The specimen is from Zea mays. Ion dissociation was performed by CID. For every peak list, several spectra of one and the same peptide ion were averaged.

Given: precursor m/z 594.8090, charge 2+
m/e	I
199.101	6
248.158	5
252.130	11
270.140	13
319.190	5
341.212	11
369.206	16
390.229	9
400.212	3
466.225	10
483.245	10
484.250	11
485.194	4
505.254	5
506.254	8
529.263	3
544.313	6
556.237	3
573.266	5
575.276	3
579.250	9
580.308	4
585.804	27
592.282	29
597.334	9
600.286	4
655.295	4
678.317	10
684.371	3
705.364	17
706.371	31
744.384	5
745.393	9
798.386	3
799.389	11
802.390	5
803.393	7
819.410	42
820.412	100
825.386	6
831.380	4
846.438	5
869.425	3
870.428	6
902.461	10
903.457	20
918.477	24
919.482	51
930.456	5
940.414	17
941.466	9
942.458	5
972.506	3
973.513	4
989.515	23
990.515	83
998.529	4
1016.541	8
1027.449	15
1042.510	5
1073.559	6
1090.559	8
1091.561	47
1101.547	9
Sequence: PTAVN[Deamidated]LSDAATK
Confidence: very high, 99%
Elemental formula: C50H85N13O20 | Backbone bonds with an ion: 11 of 11 | Stretches of unproven order: none
Matched peaks:
b2: 199.101
y2: 248.158
b3-H2O: 252.130
b3: 270.140
y3: 319.190
b4: 369.206
y4: 390.229
b5-H2O: 466.225
b5: 484.250
y5: 505.254
y6-NH3: 575.276
b6-NH3: 580.308
prec-H2O²⁺: 585.804
y6: 592.282
b6: 597.334
b7: 684.371
y7: 705.364
b8: 799.389
y8-H2O: 802.390
y8-NH3: 803.393
y8: 820.412
b9: 870.428
y9-NH3: 902.461
y9: 919.482
b10: 941.466
b10 M+1: 942.458
y10-H2O: 972.506
y10-NH3: 973.513
y10: 990.515
b11: 1042.510
y11-H2O: 1073.559
y11: 1091.561